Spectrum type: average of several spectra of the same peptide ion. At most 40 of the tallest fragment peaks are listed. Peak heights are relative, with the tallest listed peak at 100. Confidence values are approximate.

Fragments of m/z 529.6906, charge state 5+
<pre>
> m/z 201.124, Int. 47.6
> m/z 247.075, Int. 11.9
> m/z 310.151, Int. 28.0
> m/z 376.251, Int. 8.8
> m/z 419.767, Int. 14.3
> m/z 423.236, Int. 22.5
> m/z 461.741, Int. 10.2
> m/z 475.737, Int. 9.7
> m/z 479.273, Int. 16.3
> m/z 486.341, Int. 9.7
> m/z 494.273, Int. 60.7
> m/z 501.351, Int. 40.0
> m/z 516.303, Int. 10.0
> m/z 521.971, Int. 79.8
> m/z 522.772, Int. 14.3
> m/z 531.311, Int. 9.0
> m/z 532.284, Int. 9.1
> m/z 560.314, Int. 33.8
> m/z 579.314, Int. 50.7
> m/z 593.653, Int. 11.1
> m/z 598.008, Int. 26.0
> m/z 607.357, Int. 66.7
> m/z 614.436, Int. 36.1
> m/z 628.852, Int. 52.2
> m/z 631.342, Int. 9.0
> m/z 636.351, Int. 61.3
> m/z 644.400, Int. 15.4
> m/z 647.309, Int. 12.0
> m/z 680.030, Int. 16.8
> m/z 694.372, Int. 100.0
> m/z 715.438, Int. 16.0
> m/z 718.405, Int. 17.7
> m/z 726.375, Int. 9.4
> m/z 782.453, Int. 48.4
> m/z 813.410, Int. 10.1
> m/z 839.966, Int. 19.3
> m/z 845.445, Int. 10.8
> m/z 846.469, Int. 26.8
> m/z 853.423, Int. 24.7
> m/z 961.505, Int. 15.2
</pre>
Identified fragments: 501.35: y4; 614.44: y5 +I; 376.25: y6^2+ +H; 419.77: y7^2+ +S; 782.45: y13^2+; 521.97: y13^3+; 839.97: y14^2+ +D; 560.31: y14^3+; 598.01: y15^3+ +I; 636.35: y16^3+ +D; 680.03: y17^3+ +M; 310.15: b3 +TAH; 423.24: b4 +I; 494.27: b5 +A; 607.36: b6 +L; 853.42: b8 +MD; 247.08: int MD; 726.38: int PTRLEE
Ranking:
1. TAHIALMDIDPTRLEESHIVVRK	0.99
Intensity explained: 56%
Backbone bonds with an ion: 12 of 22
From protein: Alpha-galactosidase (melA, P06720)
Location: 33-55
Species: Escherichia coli
Residues whose order the peaks leave open: T1-H3, P11-E16, V20-K23

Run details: organism=Escherichia coli. Fragmentation method: HCD.